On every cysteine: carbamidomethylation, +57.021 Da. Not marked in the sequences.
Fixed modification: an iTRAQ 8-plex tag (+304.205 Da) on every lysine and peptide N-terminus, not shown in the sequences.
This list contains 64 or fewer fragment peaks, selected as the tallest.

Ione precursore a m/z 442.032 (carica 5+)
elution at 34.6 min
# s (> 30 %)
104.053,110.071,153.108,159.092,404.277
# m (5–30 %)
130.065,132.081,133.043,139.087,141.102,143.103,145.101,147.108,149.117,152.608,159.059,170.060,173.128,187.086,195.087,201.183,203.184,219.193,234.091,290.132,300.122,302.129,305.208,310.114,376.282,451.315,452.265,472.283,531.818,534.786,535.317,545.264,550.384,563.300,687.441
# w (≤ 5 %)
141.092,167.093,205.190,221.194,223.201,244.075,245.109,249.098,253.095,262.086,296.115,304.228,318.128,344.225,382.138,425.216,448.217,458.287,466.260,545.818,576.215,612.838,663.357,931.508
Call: VMWCTVGHDEHVK (very strong)
Chemical formula: C83[13C]14H152N26[15N]2O26S2
Monoisotopic mass: 2205.1284 Da
Intensity explained: 44%
Backbone bonds with an ion: 10 of 12
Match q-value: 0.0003
Order not fixed by the main ion series: W3-C4, D9-E10
Assignments:
imm. W	159.092
imm. M	104.053
b1	404.277
imm. H	110.071
y1	451.315
tag ion	305.208
y2	550.384
y7++	563.300
imm. C(cam)	133.043
b2	535.317
int. GHD	310.114
y3	687.441
y6++	534.786
a1	376.282
y8++	612.838
y5	931.508
y9++	663.357
y5++	466.260
y3++	344.225

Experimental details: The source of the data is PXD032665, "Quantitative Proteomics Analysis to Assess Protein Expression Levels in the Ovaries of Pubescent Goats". Organism: Capra hircus. Recorded for this sample: strain: Anhui white goat; material: ovary; itraq mix: prepubertal and pubertal ovaries. The digestion used trypsin. Data were collected on Q Exactive HF.